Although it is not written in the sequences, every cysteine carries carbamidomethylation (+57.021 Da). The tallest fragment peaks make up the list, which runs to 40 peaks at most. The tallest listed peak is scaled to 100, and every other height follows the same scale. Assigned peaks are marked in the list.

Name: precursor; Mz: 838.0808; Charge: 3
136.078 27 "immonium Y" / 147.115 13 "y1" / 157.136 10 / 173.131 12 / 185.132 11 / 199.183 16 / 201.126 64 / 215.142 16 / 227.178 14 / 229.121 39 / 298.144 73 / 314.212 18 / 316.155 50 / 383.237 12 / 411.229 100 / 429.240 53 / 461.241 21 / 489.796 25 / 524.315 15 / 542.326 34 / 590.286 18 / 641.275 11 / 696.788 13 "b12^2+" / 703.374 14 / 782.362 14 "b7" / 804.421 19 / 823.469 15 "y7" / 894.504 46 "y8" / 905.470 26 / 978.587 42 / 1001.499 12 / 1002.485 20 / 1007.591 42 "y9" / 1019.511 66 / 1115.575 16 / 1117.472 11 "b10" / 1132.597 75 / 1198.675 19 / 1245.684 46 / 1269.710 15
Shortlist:
- MVHN[Deamidated]GIEYGDM[Oxidation]QLIAESYALLK (confidence 80%)
- something unlisted (confidence 20%)

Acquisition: Sample conditions: material: bacterial cells; medium: meat simulation medium; time: exponential growth phase. Cleavage enzyme: trypsin. Data were collected with HCD fragmentation on Q Exactive HF-X.